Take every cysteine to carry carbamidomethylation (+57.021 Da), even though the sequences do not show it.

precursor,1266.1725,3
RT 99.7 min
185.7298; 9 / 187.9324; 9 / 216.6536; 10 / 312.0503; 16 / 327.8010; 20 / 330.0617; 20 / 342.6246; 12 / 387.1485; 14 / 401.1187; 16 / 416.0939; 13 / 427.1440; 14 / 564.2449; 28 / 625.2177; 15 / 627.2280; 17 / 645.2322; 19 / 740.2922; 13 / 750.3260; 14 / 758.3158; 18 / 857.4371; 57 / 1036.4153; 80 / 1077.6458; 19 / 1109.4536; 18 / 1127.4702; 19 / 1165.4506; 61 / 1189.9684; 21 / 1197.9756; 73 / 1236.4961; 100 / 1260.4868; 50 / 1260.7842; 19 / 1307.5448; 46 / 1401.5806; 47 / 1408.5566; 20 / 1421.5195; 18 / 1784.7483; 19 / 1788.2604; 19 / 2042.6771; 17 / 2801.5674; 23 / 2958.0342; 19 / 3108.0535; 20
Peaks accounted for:
* 564.2449 = y4
* 750.3260 = y5
* 1036.4153 = y8
* 1165.4506 = y9
* 1236.4961 = y10
* 1307.5448 = y11
* 1408.5566 = y12
* 1197.9756 = y20^2
* 645.2322 = b6
* 758.3158 = b7
* 1401.5806 = b13
* 427.1440 = b4-18
* 627.2280 = b6-18
* 1127.4702 = b11-17
* 387.1485 = internal QEE
Leading candidate: EEGEEAINSGQQEPQQEESCQTAAEGDNWCEQK at M+1 (80%)
Measured neutral mass: 3795.496 Da (M+1 peak)

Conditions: The sample originates from Homo sapiens. Recorded for this sample: material: cell lysate tryptic digest; method: 1D RP UHPLC-MS/MS, 360 min gradient. The proteins were cleaved with trypsin. Fragmentation was done with HCD.